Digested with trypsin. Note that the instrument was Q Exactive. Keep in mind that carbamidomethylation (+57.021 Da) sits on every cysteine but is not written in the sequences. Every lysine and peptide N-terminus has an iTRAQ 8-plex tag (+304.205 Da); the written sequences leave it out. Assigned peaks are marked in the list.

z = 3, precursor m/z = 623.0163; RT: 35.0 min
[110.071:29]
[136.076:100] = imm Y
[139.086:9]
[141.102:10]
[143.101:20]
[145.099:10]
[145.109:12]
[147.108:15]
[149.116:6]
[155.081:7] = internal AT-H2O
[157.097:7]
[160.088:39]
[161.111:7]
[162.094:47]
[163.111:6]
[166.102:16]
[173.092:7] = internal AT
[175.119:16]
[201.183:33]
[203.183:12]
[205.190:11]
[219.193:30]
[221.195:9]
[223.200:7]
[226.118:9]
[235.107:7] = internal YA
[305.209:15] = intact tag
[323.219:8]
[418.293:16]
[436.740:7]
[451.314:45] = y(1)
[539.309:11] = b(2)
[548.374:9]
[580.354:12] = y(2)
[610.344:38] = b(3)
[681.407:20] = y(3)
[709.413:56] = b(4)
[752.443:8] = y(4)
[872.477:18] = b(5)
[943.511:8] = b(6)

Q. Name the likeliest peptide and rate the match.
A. SFAVYAATATEK (near certain, 99%)

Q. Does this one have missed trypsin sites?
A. Count: 0.

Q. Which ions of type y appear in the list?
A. y1, y2, y3 and y4.

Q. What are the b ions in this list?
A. b2, b3, b4, b5 and b6.

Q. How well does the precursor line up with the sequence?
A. Calculated m/z: 623.0189; error: -4.2 ppm.